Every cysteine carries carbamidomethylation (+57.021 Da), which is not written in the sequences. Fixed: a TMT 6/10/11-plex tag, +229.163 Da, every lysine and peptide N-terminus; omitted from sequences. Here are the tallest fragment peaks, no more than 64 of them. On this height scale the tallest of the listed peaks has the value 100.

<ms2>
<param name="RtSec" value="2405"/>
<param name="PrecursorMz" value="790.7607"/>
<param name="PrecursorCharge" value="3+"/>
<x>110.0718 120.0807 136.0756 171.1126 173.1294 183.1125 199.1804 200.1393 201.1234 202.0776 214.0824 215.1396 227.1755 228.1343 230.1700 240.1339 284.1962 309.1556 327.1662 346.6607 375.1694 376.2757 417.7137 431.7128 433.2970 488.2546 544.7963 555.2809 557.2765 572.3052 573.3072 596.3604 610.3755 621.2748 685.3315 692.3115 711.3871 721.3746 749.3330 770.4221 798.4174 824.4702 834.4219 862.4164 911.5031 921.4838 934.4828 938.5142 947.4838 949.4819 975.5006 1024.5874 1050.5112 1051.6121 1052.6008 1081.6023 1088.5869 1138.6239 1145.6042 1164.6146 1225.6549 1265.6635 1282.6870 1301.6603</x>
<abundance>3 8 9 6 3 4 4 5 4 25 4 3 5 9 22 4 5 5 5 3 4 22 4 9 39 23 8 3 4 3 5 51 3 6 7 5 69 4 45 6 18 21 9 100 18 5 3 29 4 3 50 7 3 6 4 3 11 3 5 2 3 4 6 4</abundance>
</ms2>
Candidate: M(ox)EDAGIILGSSLNIDYGK 99%
Elemental formula: C98[13C]8H174N22[15N]2O34S; Theoretical neutral mass: 2369.2554 Da; Precursor mass error: +2.0 ppm; Intensity explained: 80%; Order taken from the database: M1-D3, S11-L12
Ion assignments:
- Y immonium, 136.0756
- internal-GI, 171.1126
- internal-SL-CO, 173.1294
- internal-SL-H2O, 183.1125
- internal-II-CO, 199.1804
- internal-LN-CO, 200.1393
- internal-SL, 201.1234
- internal-II, 227.1755
- internal-LN, 228.1343
- cleaved tag, 230.1700
- internal-GII, 284.1962
- y1, 376.2757
- y2, 433.2970
- b3-CH4SO, 557.2765
- y3, 596.3604
- b3, 621.2748
- b5-CH4SO, 685.3315
- b4, 692.3115
- y4, 711.3871
- b5, 749.3330
- b6-CH4SO, 798.4174
- y5, 824.4702
- a6, 834.4219
- b6, 862.4164
- b7-CH4SO, 911.5031
- y6-NH3, 921.4838
- y6, 938.5142
- b7, 975.5006
- b8-CH4SO, 1024.5874
- b9-CH4SO, 1081.6023
- b8, 1088.5869
- y8, 1138.6239
- b9, 1145.6042
- y9, 1225.6549
- y10-NH3, 1265.6635
- y10, 1282.6870
- b11-H2O, 1301.6603

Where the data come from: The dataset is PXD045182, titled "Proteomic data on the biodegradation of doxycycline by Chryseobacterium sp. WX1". Sample source (organism): Chryseobacterium sp. P567. Conditions of this sample: strain: WX1; material: cells; time: 24 h; medium: doxycycline degradation medium. Digested with trypsin. The mass spectrometer used was Orbitrap Exploris 480, with HCD as the fragmentation method.